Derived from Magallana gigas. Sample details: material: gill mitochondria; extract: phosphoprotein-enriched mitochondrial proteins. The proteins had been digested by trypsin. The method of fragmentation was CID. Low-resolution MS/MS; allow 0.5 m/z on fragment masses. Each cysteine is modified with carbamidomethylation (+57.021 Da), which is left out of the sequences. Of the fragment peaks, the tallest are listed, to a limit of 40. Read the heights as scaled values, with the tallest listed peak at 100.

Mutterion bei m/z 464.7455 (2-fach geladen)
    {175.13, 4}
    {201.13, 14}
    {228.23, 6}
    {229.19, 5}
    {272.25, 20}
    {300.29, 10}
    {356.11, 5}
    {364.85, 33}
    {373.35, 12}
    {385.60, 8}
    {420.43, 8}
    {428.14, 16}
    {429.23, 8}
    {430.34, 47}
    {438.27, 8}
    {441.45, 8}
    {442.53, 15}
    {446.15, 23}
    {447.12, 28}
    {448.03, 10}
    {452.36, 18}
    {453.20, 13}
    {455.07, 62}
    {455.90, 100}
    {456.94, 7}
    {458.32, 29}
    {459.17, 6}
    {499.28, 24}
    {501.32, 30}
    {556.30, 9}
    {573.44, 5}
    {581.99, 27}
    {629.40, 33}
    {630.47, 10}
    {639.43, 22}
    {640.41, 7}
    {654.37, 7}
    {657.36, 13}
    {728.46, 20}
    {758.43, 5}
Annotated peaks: y1 +R 175.13, y3 +TP 373.35, y4 +G 430.34, y5 +A 501.32, y6 +Q 629.40, y7 +V 728.46, y7^2 364.85, b2 +AE 201.13, b3 +V 300.29, b4 +Q 428.14, b5 +A 499.28, b6 +G 556.30, b7 +T 657.36, y8-18^2 420.43, b7-18 639.43, y2 or a3 272.25, parent-18^2 455.90, y6 M+1 630.47
Best match: AEVQAGTPR, probability 0.99
Elemental formula: C38H65N13O14; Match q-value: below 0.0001